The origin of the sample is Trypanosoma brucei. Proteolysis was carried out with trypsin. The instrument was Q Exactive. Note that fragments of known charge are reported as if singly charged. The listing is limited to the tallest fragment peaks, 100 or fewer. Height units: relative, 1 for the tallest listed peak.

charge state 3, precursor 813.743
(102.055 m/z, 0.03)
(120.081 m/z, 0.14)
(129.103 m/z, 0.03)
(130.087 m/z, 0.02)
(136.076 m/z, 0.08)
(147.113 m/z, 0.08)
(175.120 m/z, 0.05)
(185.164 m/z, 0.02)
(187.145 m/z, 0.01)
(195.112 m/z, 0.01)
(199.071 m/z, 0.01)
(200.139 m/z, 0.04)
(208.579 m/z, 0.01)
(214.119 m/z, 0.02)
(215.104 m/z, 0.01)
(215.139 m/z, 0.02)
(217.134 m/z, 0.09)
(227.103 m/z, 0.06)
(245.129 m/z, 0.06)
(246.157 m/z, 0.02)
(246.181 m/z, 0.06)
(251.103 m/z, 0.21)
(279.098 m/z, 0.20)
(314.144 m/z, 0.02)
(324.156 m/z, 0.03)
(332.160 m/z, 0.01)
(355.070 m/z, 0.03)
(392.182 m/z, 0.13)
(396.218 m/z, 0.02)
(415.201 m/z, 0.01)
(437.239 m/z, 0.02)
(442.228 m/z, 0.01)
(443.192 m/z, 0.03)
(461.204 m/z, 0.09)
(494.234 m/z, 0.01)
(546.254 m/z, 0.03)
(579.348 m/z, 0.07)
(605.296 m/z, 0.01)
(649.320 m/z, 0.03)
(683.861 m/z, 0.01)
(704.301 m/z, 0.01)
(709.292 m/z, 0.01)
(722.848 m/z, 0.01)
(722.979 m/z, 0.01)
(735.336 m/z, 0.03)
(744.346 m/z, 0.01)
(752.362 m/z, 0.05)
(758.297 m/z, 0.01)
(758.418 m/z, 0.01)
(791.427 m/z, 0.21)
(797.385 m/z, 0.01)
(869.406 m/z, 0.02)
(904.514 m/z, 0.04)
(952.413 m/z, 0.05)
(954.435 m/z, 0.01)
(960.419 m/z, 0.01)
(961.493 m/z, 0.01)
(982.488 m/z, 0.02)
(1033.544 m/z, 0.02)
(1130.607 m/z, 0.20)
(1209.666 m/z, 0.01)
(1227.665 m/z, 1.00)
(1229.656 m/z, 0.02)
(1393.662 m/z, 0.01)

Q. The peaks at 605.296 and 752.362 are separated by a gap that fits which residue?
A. The spacing of 147.066 matches phenylalanine (F), whose residue mass is 147.068.

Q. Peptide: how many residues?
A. Residues: 21.

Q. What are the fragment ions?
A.
147.113  y1 +K
246.181  y2 +V
579.348  y5 +GYI
791.427  y7 +PD
396.218  y7(2+)
904.514  y8 +L
1130.607  y10 +PE
1227.665  y11 +P
279.098  b2 +DY
392.182  b3 +I
605.296  b5 +VN
752.362  b6 +F
129.103  y1-18
130.087  y1-17
1209.666  y11-18
735.336  b6-17
251.103  a2
195.112  internal PP
214.119  internal VN
217.134  internal FP-28
227.103  internal EP
245.129  internal FP
324.156  internal EPP
332.160  internal PFS
437.239  internal PPEL
461.204  internal PFSE
546.254  internal PDGYI
649.320  internal PPELPD
102.055  imm(E)
120.081  imm(F)
136.076  imm(Y)

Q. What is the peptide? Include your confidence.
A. DYIVNFPFSEPPELPDGYIVK
Conf.: confident

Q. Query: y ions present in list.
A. y1, y2, y5, y7, y8, y10 and y11.

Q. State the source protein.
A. ATP-binding cassette protein, putative (Tb10.329.0040, Q389P2), residues 376 to 396.

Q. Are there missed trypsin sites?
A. No missed cleavages.

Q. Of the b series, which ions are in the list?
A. b2, b3, b5 and b6.